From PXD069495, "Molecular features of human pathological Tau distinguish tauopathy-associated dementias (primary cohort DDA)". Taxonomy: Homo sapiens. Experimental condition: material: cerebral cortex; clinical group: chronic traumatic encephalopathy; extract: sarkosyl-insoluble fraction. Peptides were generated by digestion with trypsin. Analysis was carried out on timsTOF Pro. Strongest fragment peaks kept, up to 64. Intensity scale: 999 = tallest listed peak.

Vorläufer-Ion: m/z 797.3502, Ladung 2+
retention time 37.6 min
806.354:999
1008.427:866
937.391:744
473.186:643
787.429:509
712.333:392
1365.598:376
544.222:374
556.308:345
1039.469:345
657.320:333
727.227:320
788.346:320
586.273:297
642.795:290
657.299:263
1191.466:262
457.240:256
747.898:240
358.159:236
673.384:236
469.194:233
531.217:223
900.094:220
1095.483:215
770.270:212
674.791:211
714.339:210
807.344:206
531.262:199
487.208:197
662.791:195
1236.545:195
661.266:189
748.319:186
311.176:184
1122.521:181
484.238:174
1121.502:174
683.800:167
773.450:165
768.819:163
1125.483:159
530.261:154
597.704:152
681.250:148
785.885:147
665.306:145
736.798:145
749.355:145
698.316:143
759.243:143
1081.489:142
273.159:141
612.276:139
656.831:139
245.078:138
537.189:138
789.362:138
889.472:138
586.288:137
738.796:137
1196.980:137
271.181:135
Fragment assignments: 806.354 is y8, 937.391 is y9, 469.194 is y9++, 1008.427 is y10, 1121.502 is y11, 1236.545 is y12, 1365.598 is y13, 358.159 is b3, 473.186 is b4, 586.273 is b5, 657.299 is b6, 788.346 is b7, 674.791 is y13-NH3++
Ranking:
1) VEQ(+0.98)DLAMGTDAEGEK	0.85
Modifications: deamidation on Q3
Chemical formula: C64H104N16O29S
Intensity explained: 35%
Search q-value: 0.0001
Source protein: Syntaxin-binding protein 1 (STXBP1, P61764)
Location: 368-382
Taxon: Homo sapiens
Observed mass: 1592.686 Da